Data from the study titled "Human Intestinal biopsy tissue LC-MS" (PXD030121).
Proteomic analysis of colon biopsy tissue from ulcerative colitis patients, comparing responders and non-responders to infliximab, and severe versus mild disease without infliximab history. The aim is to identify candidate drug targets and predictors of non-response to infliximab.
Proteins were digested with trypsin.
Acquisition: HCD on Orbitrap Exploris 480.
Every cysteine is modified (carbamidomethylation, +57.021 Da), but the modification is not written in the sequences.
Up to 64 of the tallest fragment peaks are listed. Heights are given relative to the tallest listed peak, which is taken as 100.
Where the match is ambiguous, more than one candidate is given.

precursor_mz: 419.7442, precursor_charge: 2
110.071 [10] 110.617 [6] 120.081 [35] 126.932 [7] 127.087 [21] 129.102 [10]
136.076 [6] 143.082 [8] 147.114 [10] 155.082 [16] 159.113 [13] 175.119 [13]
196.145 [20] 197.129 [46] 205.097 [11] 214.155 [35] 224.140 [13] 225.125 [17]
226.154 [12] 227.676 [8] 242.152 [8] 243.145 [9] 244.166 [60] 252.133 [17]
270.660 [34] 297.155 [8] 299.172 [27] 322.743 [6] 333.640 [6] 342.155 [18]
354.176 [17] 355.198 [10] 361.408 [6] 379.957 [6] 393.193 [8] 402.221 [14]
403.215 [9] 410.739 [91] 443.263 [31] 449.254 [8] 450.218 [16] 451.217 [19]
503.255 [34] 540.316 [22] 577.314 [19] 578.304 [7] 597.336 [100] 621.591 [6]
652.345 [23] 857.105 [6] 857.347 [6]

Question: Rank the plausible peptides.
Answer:
1. QLGPAQPK | almost certain

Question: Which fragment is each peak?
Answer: 127.087: int. GP-CO, 129.102: y1-H2O, 147.114: y1, 155.082: int. GP, 214.155: a2, 224.140: b2-H2O, 225.125: b2-NH3, 226.154: y2-H2O, 242.152: b2, 244.166: y2, 270.660: y5²⁺, 297.155: int. PAQ, 299.172: b3, 354.176: int. GPAQ, 355.198: y3-NH3, 410.739: precursor-H2O²⁺, 443.263: y4, 449.254: b5-H2O, 540.316: y5, 577.314: b6-H2O, 578.304: b6-NH3, 597.336: y6

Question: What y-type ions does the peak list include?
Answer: y1, y2, y4, y5 and y6.

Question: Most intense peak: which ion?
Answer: m/z 597.336, ion y6, the last 6 residues (GPAQPK), charge 1+.